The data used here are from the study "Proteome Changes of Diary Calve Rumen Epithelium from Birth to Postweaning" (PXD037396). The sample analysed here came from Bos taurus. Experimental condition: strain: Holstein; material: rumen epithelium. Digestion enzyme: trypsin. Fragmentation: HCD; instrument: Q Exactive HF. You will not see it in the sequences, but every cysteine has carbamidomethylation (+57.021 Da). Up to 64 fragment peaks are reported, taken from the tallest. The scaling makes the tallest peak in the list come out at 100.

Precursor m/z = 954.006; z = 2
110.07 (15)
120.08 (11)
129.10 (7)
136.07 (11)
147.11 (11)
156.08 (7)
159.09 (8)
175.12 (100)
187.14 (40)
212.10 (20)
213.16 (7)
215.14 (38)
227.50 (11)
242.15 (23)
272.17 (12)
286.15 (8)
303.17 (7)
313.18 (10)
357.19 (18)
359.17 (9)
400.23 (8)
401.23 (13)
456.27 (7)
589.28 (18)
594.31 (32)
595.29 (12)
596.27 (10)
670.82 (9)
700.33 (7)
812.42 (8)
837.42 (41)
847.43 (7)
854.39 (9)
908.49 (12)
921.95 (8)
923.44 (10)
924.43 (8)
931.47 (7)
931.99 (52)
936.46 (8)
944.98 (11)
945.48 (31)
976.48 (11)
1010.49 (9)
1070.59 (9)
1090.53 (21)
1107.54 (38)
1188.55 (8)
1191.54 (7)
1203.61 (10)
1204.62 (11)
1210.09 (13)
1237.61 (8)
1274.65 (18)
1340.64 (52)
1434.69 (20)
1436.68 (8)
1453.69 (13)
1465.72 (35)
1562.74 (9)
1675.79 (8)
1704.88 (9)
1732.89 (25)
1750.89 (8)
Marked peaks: y1 (175.12), y7 (837.42), a2 (187.14), b2 (215.14), precursor-NH3^2 (945.48), b15 (1732.89), y12-NH3 (1434.69), y3-H2O (357.19), y11-NH3 (1274.65), Imm-F (120.08), b9 (1070.59), y13-NH3 (1562.74), a15 (1704.88), y2-H2O (286.15)
Rank 1: TILQCALNRPAFFAER
P(correct): 60%
Next best: something else, 40%
Observed mass: 1905.997 Da